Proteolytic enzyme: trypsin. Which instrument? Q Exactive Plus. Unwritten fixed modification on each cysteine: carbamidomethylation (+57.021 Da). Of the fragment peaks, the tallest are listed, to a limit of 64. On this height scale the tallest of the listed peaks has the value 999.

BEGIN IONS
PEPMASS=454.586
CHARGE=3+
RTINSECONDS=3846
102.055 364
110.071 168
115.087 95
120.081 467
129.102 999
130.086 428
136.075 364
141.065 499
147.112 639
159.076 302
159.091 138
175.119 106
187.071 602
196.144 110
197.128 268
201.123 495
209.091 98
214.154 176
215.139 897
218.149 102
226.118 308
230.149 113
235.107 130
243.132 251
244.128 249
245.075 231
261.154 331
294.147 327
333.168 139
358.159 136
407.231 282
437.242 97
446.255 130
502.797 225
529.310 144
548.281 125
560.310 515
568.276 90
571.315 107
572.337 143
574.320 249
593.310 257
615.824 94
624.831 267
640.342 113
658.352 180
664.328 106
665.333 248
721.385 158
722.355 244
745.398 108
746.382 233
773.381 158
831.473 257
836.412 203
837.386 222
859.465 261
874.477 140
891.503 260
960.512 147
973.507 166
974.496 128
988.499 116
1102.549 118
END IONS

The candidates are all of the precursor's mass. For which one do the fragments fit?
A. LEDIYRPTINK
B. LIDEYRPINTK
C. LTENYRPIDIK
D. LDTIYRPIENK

Answer: A (LEDIYRPTINK).

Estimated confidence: 99%
Assignments:
Imm-E	102.055
y1-H2O	129.102
y1-NH3	130.086
Imm-Y	136.075
y1	147.112
a2	215.139
b2	243.132
y2-NH3	244.128
y2	261.154
b3	358.159
y7++	446.255
y8++	502.797
internal-DIYR	548.281
y9++	560.310
y5	572.337
y10-H2O++	615.824
y10++	624.831
b6-NH3	773.381
y7-NH3	874.477
y7	891.503
a8	960.512
b8	988.499